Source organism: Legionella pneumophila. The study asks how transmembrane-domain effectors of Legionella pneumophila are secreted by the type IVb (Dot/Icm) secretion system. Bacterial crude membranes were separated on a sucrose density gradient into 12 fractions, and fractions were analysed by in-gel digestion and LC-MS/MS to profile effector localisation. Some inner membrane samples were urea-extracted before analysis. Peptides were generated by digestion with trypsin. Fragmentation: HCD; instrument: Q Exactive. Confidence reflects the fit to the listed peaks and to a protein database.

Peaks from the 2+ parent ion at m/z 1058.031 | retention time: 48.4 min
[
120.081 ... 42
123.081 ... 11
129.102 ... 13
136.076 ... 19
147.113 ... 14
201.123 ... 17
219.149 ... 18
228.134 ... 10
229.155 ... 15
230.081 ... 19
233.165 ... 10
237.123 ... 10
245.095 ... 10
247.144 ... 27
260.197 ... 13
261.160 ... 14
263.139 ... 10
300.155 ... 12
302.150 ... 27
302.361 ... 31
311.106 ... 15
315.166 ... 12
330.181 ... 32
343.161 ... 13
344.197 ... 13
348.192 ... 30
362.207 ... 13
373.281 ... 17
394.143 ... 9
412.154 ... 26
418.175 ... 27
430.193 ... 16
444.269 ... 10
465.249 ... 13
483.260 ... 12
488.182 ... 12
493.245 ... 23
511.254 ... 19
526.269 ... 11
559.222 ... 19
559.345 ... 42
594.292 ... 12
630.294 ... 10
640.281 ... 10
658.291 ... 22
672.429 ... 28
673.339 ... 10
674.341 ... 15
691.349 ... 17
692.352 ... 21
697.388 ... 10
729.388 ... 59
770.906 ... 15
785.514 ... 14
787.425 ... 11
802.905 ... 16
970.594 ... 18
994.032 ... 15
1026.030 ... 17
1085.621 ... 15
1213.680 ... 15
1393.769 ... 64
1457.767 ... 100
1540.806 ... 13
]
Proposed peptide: FVTYM(ox)PM(ox)QDNALLGELLK [very high, 99%]
Elemental formula: C95H151N21O29S2; Calculated monoisotopic mass: 2114.0428 Da; Backbone bonds with an ion: 13 of 17; Species: Legionella pneumophila; Order not fixed by the main ion series: F1-V2, P6-M7, N10-A11, G14-E15
Assigned peaks:
- 120.081: imm. F
- 129.102: y1-H2O+
- 136.076: imm. Y
- 147.113: y1+
- 201.123: internal VT
- 219.149: a2+
- 245.095: internal M(ox)P
- 247.144: b2+
- 260.197: y2+
- 300.155: internal LGE
- 311.106: internal YM(ox)
- 330.181: b3-H2O+
- 348.192: b3+
- 373.281: y3+
- 394.143: internal TYM(ox)-H2O
- 412.154: internal TYM(ox)
- 483.260: a4+
- 488.182: internal PM(ox)QD
- 493.245: b4-H2O+
- 511.254: b4+
- 559.345: y5+
- 594.292: b5-CH4SO+
- 630.294: a5+
- 640.281: b5-H2O+
- 658.291: b5+
- 672.429: y6+
- 691.349: b6-CH4SO+
- 697.388: y13-CH4SO++
- 729.388: y13++
- 770.906: y14-CH4SO++
- 785.514: y7+
- 802.905: y14++
- 970.594: y9+
- 1026.030: parent-CH4SO++
- 1085.621: y10+
- 1213.680: y11+
- 1393.769: y13-CH4SO+
- 1457.767: y13+
- 1540.806: y14-CH4SO+